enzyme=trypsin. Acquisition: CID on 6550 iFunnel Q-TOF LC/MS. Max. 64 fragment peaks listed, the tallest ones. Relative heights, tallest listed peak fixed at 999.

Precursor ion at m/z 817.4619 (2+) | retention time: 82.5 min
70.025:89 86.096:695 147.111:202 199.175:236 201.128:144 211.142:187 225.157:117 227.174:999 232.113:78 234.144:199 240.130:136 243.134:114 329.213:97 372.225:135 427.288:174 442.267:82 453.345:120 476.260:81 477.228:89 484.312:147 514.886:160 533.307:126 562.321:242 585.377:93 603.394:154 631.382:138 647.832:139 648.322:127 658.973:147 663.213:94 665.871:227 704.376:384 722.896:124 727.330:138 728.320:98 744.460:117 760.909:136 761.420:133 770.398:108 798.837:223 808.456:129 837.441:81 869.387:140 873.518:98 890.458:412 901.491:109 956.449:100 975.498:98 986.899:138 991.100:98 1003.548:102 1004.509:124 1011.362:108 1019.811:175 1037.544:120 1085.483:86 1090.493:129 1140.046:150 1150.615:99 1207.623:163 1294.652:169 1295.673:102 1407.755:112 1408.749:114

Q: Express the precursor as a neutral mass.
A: The value is 1632.909 Da, the product of (m/z − 1.00728) and 2.

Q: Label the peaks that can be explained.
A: 147.111 y1 +K | 234.144 y2 +S | 562.321 y5 +SLQ | 761.420 y7 +AQ | 890.458 y8 +E | 1003.548 y9 +L | 1150.615 y10 +F | 1207.623 y11 +G | 1294.652 y12 +S | 647.832 y12^2+ | 1407.755 y13 +L | 704.376 y13^2+ | 760.909 y14^2+ +L | 227.174 b2 +LL | 427.288 b4 +LS | 484.312 b5 +G | 631.382 b6 +F | 744.460 b7 +L | 873.518 b8 +E | 808.456 p-H2O^2+ | 243.134 int(LE) | 86.096 imm. L/I | 1408.749 y13 isotope

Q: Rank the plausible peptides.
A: LLLSGFLEAQSLQSK
Confidence: almost certain

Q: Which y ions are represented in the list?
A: y1, y2, y5, y7, y8, y9, y10, y11, y12, y13 and y14.

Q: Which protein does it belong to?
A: Anamorsin homolog (L484_014980, W9SI96, Morus notabilis), residues 109 to 123.

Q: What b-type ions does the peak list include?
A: b2, b4, b5, b6, b7 and b8.

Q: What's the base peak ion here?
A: Peak at m/z 227.174, assigned b2: the first 2 residues (LL), charge 1+.